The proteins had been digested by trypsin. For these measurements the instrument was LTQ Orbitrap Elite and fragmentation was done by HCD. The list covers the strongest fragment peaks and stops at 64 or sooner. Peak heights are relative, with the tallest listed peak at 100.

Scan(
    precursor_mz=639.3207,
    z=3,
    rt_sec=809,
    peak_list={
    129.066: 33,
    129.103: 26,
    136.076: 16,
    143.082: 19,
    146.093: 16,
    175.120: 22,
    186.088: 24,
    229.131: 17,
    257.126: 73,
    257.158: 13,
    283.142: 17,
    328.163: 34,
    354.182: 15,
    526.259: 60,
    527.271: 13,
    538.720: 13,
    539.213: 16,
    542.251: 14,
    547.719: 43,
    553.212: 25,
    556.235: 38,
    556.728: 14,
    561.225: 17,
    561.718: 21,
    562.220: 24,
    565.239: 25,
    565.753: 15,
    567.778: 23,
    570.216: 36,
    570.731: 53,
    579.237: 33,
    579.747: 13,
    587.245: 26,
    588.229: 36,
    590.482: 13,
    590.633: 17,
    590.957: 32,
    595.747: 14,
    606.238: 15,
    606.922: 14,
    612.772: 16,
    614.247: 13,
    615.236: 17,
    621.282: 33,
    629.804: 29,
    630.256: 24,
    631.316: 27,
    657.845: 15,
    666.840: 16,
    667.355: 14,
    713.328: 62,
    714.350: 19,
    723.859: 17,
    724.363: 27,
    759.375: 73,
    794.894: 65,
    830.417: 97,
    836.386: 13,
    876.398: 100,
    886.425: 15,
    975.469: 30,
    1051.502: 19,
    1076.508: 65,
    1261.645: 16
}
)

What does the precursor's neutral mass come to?
By the relation M = (m/z − 1.00728) × 3, M is 1914.940 Da.

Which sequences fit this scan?
- AGQAAANAK(cam)TVYGENTHR (prob. 90%)

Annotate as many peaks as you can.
{"y1 +R": 175.120, "y4 +NTH": 527.271, "y6 +GE": 713.328, "y7 +Y": 876.398, "y8 +V": 975.469, "y9 +T": 1076.508, "y10 +K(cam)": 1261.645, "y10 2+": 631.316, "y11 2+ +A": 666.840, "y12 2+ +N": 723.859, "y13 2+ +A": 759.375, "y14 2+ +A": 794.894, "y15 2+ +A": 830.417, "b2 +AG": 129.066, "b3 +Q": 257.126, "b4 +A": 328.163, "a3": 229.131, "int(AA)": 143.082, "int(GQ)": 186.088, "imm(Y)": 136.076, "y12 2+ M+1": 724.363}

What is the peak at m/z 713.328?
Ion: y6. m/z: 713.328. Corresponds to the last 6 residues (GENTHR), charge 1+.

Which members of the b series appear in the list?
b2, b3 and b4.

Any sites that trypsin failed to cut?
It has none.

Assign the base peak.
For m/z 876.398, the assignment is y7: the last 7 residues (YGENTHR), charge 1+.